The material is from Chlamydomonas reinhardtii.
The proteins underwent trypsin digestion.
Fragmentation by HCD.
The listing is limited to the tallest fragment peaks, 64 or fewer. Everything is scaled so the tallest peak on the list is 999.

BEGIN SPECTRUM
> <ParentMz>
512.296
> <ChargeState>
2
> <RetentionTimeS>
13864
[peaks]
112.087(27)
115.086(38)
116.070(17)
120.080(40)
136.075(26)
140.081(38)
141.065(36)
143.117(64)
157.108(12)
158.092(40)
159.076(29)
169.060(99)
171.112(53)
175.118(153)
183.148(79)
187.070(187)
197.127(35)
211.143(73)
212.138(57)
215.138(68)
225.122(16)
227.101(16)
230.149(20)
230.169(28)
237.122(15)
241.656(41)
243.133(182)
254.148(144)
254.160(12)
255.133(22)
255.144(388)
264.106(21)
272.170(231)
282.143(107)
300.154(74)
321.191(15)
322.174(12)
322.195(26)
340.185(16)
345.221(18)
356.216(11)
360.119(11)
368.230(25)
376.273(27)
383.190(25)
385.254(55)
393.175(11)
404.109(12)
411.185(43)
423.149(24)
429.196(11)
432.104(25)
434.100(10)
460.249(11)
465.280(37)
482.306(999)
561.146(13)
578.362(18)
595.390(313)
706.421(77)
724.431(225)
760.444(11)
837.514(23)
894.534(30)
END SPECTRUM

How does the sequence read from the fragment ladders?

Since the precursor at m/z 512.296 has charge 2+, its neutral mass is 1022.577 Da.

y series | from C-terminus | start H2O + H+ (19.018):
y1 175.118: +156.100 = R
y2 272.170: +97.052 = P
y3 385.254: +113.084 = L/I
y4 482.306: +97.052 = P
y5 595.390: +113.084 = L/I
y6 724.431: +129.041 = E
y7 837.514: +113.083 = L/I
y8 894.534: +57.020 = G
Step from the final y ion to the whole peptide (MH+): 129.05 = E

From the N-terminus, the b series, with one proton (1.007) as its origin:
b ion 187.070: +186.063 = maybe W, or A + D, or E + G; order not shown
b ion 300.154: +113.084 = L/I
b ion 429.196: +129.042 = E

Sequence matched: EGLELPLPR (theoretical mass 1022.576 Da). The steps do not tell L from I, so the letters chosen there are not shown by the ladders.

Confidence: confident
Fragment assignments: imm. R-17 at 112.087, int GL-28 at 143.117, y1-18 at 157.108, y1-17 at 158.092, a2 at 159.076, b2-18 at 169.060, int GL at 171.112, y1 at 175.118, int LP-28 at 183.148, b2 at 187.070, int LP at 211.143, int LE-28 at 215.138, int LE-18 at 225.122, y4^2+ at 241.656, int LE at 243.133, y2-18 at 254.160, y2-17 at 255.144, y2 at 272.170, b3-18 at 282.143, b3 at 300.154, int ELP-18 at 322.174, int ELP at 340.185, int LEL at 356.216, y3-17 at 368.230, y3 at 385.254, b4-18 at 411.185, b4 at 429.196, y4-17 at 465.280, y4 at 482.306, y5-17 at 578.362, y5 at 595.390, y6-18 at 706.421, y6 at 724.431, y7 at 837.514, y8 at 894.534